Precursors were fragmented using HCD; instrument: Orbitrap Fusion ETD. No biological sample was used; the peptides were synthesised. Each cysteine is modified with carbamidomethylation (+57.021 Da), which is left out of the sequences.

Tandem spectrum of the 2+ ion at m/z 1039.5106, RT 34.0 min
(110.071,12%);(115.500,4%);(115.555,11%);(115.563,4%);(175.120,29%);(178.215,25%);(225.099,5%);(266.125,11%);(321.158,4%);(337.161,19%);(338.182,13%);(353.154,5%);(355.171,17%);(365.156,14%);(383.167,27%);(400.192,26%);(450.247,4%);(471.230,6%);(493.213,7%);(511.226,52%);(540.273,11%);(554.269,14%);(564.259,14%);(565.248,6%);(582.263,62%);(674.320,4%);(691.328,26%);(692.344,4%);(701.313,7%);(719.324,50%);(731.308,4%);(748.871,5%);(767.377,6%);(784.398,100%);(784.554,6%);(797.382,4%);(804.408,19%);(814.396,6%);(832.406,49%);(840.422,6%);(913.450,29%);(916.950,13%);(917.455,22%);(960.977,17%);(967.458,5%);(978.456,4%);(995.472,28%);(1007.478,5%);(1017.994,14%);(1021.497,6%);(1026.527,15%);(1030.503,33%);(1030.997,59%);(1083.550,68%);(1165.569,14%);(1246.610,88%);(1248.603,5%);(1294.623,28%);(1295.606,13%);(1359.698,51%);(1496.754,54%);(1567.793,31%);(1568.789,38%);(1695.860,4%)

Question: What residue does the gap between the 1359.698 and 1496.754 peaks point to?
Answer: Taking the difference yields 137.056, in agreement with histidine (H), residue mass 137.059.

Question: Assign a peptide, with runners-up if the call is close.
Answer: GTSHQAHLYGLEPFTTYR (confidence 0.99)

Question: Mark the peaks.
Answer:
m/z 175.12: y1
m/z 338.18: y2
m/z 540.27: y4
m/z 784.40: y6
m/z 913.45: y7
m/z 1026.53: y8
m/z 1083.55: y9
m/z 1246.61: y10
m/z 1359.70: y11
m/z 1496.75: y12
m/z 748.87: y12++
m/z 1567.79: y13
m/z 1695.86: y14
m/z 916.95: y15++
m/z 383.17: b4
m/z 511.23: b5
m/z 582.26: b6
m/z 719.32: b7
m/z 832.41: b8
m/z 995.47: b9
m/z 1165.57: b11
m/z 1294.62: b12
m/z 321.16: y2-NH3
m/z 767.38: y6-NH3
m/z 365.16: b4-H2O
m/z 493.21: b5-H2O
m/z 564.26: b6-H2O
m/z 701.31: b7-H2O
m/z 814.40: b8-H2O
m/z 978.46: b9-NH3
m/z 355.17: a4
m/z 554.27: a6
m/z 691.33: a7
m/z 804.41: a8
m/z 1030.50: p-H2O++
m/z 1031.00: p-NH3++
m/z 225.10: internal SH
m/z 266.13: internal HQ
m/z 337.16: internal HQA
m/z 353.15: internal SHQ
m/z 450.25: internal QAHL
m/z 471.23: internal HLYG
m/z 110.07: imm H
m/z 692.34: a7 M+1
m/z 917.46: y15++ M+1
m/z 1295.61: b12 M+1
m/z 1568.79: y13 M+1

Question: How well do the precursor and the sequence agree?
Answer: +2.4 ppm, based on a calculated m/z of 1039.5081.

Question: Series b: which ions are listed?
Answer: b4, b5, b6, b7, b8, b9, b11 and b12.

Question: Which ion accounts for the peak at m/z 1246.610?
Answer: m/z 1246.610 represents y10, namely the last 10 residues (YGLEPFTTYR), charge 1+.

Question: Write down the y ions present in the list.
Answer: y1, y2, y4, y6, y7, y8, y9, y10, y11, y12, y13, y14 and y15.